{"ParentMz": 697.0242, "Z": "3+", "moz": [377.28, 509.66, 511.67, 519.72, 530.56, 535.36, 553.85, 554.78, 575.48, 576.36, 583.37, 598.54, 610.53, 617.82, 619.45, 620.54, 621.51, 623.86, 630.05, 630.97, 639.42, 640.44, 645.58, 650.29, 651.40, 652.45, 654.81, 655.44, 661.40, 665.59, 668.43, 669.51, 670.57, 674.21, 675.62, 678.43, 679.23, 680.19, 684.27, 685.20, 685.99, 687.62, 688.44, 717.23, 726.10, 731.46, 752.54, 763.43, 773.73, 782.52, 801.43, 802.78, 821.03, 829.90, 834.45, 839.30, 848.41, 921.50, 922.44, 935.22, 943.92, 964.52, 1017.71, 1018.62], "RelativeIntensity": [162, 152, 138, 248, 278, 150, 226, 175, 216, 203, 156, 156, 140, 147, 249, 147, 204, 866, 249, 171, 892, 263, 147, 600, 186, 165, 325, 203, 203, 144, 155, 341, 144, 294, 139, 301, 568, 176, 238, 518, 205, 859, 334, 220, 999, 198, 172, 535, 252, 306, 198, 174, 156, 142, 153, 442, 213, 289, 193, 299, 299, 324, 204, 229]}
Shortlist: {"DSPILILDEATSALDSATEK": "confident, 99%"}
Modified residues: none
Chemical formula: C89H149N21O36
Matched intensity: 32%
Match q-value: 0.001
Stretches of unproven order: D1-I4, D8-T11, S16-A17, T18-K20
Ions assigned: {"377.28": "y3", "535.36": "y5", "639.42": "b6", "640.44": "b6 isotope", "650.29": "y6", "651.40": "y6 isotope", "669.51": "y13^2+", "726.10": "y14^2+", "752.54": "b7", "763.43": "y7", "782.52": "y15^2+", "834.45": "y8", "839.30": "y16^2+", "921.50": "y9", "922.44": "y9 isotope"}

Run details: Species in the dataset: Bathymodiolus thermophilus and Bathymodiolus azoricus. Conditions of this sample: material: gill tissue. The enzyme used for digestion was trypsin. Fragment m/z values are accurate only to about 0.5.